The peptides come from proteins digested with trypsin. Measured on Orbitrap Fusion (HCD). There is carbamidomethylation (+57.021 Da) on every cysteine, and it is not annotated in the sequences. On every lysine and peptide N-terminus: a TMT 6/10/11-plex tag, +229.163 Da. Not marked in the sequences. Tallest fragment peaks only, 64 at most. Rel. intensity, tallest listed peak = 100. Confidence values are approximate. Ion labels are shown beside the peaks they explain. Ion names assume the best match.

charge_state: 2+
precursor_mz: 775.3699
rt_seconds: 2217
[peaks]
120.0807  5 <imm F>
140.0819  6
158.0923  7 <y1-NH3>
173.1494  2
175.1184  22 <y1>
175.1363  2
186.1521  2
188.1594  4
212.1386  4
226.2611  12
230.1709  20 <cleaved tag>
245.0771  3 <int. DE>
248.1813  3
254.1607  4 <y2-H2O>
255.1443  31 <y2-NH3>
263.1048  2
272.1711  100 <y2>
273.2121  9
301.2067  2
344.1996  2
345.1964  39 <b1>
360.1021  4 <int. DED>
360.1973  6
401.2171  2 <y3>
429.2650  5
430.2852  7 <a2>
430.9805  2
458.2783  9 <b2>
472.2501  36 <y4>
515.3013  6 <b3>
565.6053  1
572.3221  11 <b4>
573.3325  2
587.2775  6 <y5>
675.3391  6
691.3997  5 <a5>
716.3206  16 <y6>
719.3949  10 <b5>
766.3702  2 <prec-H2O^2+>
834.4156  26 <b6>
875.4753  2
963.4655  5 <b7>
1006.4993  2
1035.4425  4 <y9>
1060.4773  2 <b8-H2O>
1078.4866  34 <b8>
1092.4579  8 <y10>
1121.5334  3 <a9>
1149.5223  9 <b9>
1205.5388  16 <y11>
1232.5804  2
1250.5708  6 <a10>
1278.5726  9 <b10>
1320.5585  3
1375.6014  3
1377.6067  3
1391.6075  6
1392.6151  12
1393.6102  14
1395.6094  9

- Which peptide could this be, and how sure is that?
  DLGGFDEDAEPR, 99%

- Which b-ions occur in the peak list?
  b1, b2, b3, b4, b5, b6, b7, b8, b9 and b10.

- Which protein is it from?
  45 kDa calcium-binding protein (SDF4, Q9BRK5), residues 86 to 97.

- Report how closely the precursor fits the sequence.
  By calculation the m/z is 775.3702, which means an error of -0.4 ppm.